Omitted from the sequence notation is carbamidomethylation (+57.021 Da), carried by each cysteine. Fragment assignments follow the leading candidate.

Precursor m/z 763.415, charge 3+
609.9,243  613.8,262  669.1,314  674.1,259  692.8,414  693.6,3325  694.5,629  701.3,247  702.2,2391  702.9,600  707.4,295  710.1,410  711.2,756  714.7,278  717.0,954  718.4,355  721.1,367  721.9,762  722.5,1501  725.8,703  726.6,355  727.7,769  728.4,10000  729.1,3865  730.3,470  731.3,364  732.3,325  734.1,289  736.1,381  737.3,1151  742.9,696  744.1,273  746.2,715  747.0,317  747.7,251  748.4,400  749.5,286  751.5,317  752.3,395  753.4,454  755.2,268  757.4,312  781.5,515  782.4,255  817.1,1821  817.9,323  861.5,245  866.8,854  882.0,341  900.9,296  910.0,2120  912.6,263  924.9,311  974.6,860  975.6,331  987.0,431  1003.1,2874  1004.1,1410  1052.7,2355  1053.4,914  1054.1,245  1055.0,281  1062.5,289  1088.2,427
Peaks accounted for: y11^2+ 717.0, y13^2+ 817.1, y14^2+ 866.8, y15^2+ 910.0, y16^2+ 974.6, y17^2+ 1003.1, y18^2+ 1052.7, y18^3+ 702.2
Possible identities: {"LAVGESVAETLRPIQEEYKR": 0.99}
Modified residues: none
Chemical formula: C100H166N28O33
Theoretical neutral mass: 2287.2172 Da
Bond coverage: 7 of 19
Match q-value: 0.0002
From protein: Tryptophan--tRNA ligase (trpS, A0AAC9W2Z0)
Protein positions: 276-295
Residues the ladder does not order: L1-A2, A8-E9, T10-R20

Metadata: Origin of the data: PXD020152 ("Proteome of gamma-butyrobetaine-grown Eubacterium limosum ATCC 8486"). Sample organism: Eubacterium limosum. Conditions of this sample: strain: ATCC 8486; genome: CP019962.1; material: cells; treatment: gamma-butyrobetaine as growth substrate; dose: 50 mM; medium: defined anaerobic low salt medium. Peptides were generated by digestion with trypsin. MS instrument: Orbitrap Fusion. The fragment scans are low resolution (about ±0.5 m/z).